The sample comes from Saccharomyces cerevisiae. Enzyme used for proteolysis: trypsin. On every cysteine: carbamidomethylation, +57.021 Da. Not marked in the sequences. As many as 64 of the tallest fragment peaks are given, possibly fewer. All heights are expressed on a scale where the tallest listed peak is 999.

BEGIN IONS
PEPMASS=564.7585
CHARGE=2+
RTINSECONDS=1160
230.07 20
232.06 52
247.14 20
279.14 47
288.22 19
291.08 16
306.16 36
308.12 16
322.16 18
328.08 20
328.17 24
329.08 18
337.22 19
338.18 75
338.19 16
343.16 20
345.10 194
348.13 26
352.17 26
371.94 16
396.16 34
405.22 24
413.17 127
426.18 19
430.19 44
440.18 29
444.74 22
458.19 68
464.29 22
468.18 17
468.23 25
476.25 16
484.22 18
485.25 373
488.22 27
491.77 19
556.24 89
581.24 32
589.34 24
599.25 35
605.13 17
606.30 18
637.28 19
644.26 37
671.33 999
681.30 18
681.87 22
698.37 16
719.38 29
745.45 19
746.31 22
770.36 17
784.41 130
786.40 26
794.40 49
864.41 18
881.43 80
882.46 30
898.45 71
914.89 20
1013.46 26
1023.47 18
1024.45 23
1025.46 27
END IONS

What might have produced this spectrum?
DDNIWFYR (99%)

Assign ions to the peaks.
y2 338.18
b3 345.10
a4 430.19
b4 458.19
y3-NH3 468.23
y3 485.25
p-NH3^2 556.24
b5 644.26
y4 671.33
y5 784.41
y6-NH3 881.43
y6 898.45

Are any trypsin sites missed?
Zero.

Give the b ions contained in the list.
b3, b4 and b5.